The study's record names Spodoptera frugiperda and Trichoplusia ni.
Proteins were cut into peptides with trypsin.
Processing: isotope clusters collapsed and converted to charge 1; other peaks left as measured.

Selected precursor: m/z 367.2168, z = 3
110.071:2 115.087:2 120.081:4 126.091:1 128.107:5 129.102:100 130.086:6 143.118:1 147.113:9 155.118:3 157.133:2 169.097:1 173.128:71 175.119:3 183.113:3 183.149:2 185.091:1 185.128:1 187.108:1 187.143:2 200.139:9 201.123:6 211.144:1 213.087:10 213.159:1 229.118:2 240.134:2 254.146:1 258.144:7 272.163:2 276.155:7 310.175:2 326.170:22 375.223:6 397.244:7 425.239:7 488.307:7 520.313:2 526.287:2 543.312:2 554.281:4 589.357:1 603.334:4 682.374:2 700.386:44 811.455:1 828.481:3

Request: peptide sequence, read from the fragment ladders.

The neutral mass of the precursor (m/z 367.2168, 3+) is 1098.629 Da.

The y series goes from the C-terminus, and its starting value is water plus a proton (19.018):
y1 147.113: +128.095 = K
y2 276.155: +129.042 = E
y3 375.223: +99.068 = V
y4 488.307: +113.084 = L/I
y5 603.334: +115.027 = D
y6 700.386: +97.052 = P
y7 828.481: +128.095 = K
Subtracting the last y ion from MH+: 271.15 = unidentified residues

b ladder as read from the N-terminus, with a proton (1.007) as the base:
b2 201.123: +200.116 = a gap, perhaps L/I + S, or T + V
b3 272.163: +71.040 = A

Reading, N- to C-terminus: [gap 200.116]AKPDLVEK (unresolved stretches are given as masses). Leu and Ile weigh the same, so both are written L.

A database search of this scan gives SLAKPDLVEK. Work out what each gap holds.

SL weighs 200.116, for the gap of 200.116.
The whole peptide comes to 1098.628 Da, against 1098.629 measured.

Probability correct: 99%
Assignments: {"y1": 147.113, "y2": 276.155, "y3": 375.223, "y4": 488.307, "y5": 603.334, "y6": 700.386, "y7": 828.481, "b2": 201.123, "b3": 272.163, "y1-H2O": 129.102, "y1-NH3": 130.086, "y2-H2O": 258.144, "y6-H2O": 682.374, "y7-NH3": 811.455, "b2-H2O": 183.113, "b3-H2O": 254.146, "a2": 173.128, "internal LA-CO": 157.133, "internal PD-CO": 185.091, "internal LA": 185.128, "internal AK": 200.139, "internal PD": 213.087, "internal LV": 213.159, "internal DL": 229.118, "internal PDL": 326.170, "internal PDLV": 425.239, "internal PDLVE": 554.281}